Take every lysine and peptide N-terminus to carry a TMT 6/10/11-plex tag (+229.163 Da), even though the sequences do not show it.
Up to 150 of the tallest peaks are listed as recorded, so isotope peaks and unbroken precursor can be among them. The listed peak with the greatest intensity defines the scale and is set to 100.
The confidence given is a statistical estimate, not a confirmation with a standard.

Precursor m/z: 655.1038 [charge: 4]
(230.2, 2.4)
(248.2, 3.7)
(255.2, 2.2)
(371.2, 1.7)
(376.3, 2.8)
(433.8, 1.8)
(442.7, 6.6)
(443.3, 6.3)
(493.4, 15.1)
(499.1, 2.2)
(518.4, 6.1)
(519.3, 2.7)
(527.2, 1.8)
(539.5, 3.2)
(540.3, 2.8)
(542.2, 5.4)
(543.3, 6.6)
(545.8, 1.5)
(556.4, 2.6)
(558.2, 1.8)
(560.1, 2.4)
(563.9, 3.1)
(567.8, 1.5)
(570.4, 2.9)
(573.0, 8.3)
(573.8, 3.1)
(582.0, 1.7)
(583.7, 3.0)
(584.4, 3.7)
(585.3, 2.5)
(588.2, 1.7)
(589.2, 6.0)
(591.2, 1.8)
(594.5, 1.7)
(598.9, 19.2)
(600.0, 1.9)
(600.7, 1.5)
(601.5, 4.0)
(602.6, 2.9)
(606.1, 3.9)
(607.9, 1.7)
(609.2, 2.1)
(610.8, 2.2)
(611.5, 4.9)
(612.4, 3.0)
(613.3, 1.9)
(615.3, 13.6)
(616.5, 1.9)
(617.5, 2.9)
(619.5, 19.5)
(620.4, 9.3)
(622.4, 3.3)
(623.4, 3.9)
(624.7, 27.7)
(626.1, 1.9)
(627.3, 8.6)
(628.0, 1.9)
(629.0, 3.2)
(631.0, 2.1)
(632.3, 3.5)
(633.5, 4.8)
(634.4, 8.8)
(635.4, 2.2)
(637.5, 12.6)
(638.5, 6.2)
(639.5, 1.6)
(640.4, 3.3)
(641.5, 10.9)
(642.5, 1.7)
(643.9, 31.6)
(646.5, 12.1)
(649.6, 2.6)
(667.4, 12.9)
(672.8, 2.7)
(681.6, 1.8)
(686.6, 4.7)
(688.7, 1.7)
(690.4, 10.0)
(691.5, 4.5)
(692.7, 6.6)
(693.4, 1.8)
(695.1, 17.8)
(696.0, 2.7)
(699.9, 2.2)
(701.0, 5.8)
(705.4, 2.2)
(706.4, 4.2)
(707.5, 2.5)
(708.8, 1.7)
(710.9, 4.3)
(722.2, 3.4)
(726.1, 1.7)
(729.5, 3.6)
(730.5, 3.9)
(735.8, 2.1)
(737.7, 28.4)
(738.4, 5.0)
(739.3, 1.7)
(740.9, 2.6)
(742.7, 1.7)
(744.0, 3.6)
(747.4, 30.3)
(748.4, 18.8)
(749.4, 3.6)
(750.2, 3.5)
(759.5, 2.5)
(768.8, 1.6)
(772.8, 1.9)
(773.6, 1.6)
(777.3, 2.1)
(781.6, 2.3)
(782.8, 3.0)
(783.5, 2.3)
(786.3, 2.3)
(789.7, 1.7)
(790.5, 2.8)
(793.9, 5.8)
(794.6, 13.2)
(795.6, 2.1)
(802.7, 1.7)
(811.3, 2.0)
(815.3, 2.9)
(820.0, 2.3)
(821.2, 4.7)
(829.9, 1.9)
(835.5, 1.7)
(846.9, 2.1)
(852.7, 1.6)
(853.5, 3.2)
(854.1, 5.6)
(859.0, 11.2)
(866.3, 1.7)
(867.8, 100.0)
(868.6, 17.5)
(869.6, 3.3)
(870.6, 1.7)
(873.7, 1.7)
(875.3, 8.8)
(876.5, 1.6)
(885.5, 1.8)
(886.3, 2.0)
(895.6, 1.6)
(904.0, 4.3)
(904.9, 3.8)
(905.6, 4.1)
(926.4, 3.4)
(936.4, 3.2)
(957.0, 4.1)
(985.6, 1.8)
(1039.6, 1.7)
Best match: LAEYYGLYRDLFHGATFVPR
ID confidence: 99%
Mods: only the fixed ones
Elemental formula: C122[13C]4H182N29[15N]O31
Monoisotopic mass: 2616.3692 Da
Mass error: +6.5 ppm
Cleavages seen: 9 of 19
Organism: Homo sapiens
Residues whose order the peaks leave open: L1-E3, G6-D10, L11-F12, F17-R20
Explained peaks: 867.8 = b12++, 747.4 = y7, 737.7 = b10++, 624.7 = b13+++, 619.5 = y5, 748.4 = y7 M+1, 667.4 = b15+++, 690.4 = y6, 620.4 = y5 M+1, 875.3 = y15++, 573.0 = y10++, 543.3 = b3, 518.4 = y4, 691.5 = y6 M+1, 706.4 = b4, 519.3 = y4 M+1, 707.5 = b4 M+1

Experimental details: Species sampled: Homo sapiens. The digesting enzyme was trypsin. MS2 spectra: CID, acquired on Orbitrap Fusion Lumos. Fragment tolerance: 0.5 m/z.